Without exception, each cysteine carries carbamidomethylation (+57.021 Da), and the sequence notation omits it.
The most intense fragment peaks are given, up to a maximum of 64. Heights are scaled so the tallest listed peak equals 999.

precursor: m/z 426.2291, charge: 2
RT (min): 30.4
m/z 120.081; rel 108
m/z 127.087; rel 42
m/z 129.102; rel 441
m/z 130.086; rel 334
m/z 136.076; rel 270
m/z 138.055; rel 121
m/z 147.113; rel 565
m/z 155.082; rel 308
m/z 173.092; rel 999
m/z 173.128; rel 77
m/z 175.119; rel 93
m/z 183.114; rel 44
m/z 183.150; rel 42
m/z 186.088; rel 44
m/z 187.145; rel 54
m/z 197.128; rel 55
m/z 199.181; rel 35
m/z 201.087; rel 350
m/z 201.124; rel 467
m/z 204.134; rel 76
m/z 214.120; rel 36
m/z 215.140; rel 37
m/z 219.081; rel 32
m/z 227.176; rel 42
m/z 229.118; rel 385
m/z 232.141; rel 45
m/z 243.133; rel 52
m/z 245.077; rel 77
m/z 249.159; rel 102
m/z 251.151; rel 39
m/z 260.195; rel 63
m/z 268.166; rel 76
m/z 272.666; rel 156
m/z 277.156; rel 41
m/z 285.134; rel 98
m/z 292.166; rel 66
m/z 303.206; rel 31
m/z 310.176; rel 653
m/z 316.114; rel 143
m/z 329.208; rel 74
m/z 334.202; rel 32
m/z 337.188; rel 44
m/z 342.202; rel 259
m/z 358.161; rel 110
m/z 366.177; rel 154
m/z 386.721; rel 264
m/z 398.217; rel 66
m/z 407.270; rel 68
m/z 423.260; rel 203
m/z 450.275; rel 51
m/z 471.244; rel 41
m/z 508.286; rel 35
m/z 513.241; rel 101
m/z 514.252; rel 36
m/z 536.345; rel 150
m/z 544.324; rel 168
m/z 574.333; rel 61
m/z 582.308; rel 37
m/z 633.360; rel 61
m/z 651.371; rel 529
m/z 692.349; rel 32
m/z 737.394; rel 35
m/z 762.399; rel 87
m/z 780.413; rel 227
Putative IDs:
* AEDLLYK, probability 0.99
PTMs: none; Elemental formula: C39H62N8O13; Calculated monoisotopic mass: 850.4436 Da; Matched intensity: 69%; Bonds covered: 6 of 6; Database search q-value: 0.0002; Neutral mass: 850.444 Da; Residues whose order the peaks leave open: none
Interpreted peaks:
129.102: y1-H2O
130.086: y1-NH3
136.076: immonium Y
147.113: y1
173.092: a2
199.181: internal-LL-CO
201.087: b2
201.124: internal-DL-CO
227.176: internal-LL
229.118: internal-DL
245.077: internal-ED
249.159: internal-LY-CO
277.156: internal-LY
292.166: y2-H2O
310.176: y2
316.114: b3
342.202: internal-DLL
358.161: internal-EDL
423.260: y3
471.244: internal-EDLL
536.345: y4
633.360: y5-H2O
651.371: y5
762.399: y6-H2O
780.413: y6

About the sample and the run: Recorded for this sample: organism: Metallosphaera javensis; material: whole cells; treatment: none (host monoculture). Proteins were subjected to digestion with trypsin. The instrument in this experiment was Orbitrap Exploris 480; ions were fragmented by HCD.